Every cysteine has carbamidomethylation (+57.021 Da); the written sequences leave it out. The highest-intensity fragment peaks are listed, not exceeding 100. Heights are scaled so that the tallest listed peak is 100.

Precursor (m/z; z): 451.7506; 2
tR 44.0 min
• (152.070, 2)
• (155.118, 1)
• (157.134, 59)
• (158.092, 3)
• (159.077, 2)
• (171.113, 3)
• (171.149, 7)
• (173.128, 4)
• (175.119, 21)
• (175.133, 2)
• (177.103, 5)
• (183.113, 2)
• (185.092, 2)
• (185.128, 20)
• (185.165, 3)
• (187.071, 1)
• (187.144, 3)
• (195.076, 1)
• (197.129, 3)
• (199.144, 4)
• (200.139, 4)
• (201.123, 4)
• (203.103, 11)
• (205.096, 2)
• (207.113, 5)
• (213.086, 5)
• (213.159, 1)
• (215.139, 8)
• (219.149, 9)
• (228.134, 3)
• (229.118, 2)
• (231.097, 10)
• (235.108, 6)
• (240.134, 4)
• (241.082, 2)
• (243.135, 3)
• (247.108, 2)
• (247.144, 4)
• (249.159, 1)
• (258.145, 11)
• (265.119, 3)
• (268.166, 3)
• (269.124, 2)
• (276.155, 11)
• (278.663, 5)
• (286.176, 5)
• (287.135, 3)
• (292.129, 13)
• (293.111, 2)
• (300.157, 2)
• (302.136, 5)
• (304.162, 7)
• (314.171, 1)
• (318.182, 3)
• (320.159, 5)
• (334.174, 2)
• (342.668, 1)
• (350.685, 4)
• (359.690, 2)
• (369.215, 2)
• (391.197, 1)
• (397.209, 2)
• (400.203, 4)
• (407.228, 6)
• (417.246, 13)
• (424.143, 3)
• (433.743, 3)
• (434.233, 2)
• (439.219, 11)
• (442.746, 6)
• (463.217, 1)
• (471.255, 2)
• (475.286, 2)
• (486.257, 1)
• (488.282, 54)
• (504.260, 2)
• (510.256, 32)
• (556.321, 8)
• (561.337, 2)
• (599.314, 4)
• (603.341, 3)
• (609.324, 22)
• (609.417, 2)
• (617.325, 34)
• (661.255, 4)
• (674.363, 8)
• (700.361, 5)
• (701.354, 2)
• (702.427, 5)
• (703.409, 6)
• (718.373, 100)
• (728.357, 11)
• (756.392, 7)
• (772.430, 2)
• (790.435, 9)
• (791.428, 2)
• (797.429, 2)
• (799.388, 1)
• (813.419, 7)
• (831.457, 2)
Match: ALTEAIER (prob. 99%)
Monoisotopic mass: 901.4869 Da; Mass error: -0.3 ppm; Share of listed intensity explained: 57%; Backbone bonds with an ion: 7 of 7
Ion assignments: {"y6": 718.373, "a2": 157.134, "y4": 488.282, "y5": 617.325, "y1": 175.119, "b2": 185.128, "y3": 417.246, "TE-CO internal": 203.103, "TE internal": 231.097, "LT internal": 215.139, "y2": 304.162, "y7-H2O++": 407.228, "parent-H2O++": 442.746, "y6-H2O": 700.361, "TE-H2O internal": 213.086, "TEA internal": 302.136, "b3": 286.176, "y6-H2O++": 350.685, "y5-H2O": 599.314, "LT-H2O internal": 197.129, "y2-NH3": 287.135, "b3-H2O": 268.166, "LT-CO internal": 187.144, "IE internal": 243.135, "y1-NH3": 158.092, "b4-H2O": 397.209, "y5-H2O++": 300.157, "y6++": 359.690, "y7": 831.457, "y4-NH3": 471.255, "EAI internal": 314.171, "b5": 486.257}
Likely also present: SGFVAYEK (2+, m/z 450.73): y2 276.155, b3 292.129, b4 391.197, y3 439.219, y4 510.256, y5 609.324, y6 756.392, y7 813.419

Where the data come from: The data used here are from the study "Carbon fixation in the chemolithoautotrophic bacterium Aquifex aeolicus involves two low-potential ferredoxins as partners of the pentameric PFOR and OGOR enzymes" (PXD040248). The biological material was derived from Aquifex aeolicus. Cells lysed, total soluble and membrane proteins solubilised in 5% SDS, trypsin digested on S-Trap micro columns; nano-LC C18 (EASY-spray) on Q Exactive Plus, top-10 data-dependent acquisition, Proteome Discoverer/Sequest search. Sample details: strain: VF5; material: cells; medium: SME mineral medium with thiosulfate under H2/CO2; time: late exponential phase; extract: total protein extract (5% SDS), S-Trap digestion. Proteins were cut into peptides with trypsin. Fragmentation used: HCD.